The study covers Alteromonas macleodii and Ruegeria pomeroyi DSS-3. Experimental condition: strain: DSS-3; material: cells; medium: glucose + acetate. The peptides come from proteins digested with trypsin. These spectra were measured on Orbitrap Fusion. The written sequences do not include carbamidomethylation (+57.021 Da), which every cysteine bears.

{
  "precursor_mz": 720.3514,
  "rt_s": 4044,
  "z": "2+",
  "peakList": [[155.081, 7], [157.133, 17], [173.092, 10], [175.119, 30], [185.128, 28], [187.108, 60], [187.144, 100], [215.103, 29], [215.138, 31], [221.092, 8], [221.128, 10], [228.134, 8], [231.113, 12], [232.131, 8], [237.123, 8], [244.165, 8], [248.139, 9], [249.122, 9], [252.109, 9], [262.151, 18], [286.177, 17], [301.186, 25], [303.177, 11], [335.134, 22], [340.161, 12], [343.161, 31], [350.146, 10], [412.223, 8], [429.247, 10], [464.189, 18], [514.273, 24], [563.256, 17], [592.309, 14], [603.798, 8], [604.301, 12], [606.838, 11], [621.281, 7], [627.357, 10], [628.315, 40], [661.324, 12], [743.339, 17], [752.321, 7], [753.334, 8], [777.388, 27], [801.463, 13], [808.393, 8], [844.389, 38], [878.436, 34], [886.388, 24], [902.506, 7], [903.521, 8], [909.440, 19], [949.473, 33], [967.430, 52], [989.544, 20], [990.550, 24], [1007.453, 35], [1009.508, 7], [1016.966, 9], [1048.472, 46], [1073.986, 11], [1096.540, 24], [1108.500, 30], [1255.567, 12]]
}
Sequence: IAFTYTDNPNGAR
Assignment confidence: 99%
Elemental formula: C63H94N18O21
Calculated mass: 1438.6841 Da
Intensity explained: 23%
Protein's organism: Ruegeria pomeroyi
Neutral mass: 1438.688 Da
Identified fragments:
* 175.119 = y1 +R
* 303.177 = y3 +GA
* 514.273 = y5 +PN
* 628.315 = y6 +N
* 743.339 = y7 +D
* 844.389 = y8 +T
* 1007.453 = y9 +Y
* 1108.500 = y10 +T
* 1255.567 = y11 +F
* 185.128 = b2 +IA
* 157.133 = a2
* 340.161 = int(PNGA)
Likely co-fragmented peptide: DVQFATGQYQGPK (2+, m/z 719.85): b2 215.103, y2 244.165, y3 301.186, b3 343.161, y4 429.247, y5 592.309, y7 777.388, y8 878.436, y9 949.473, y10 1096.540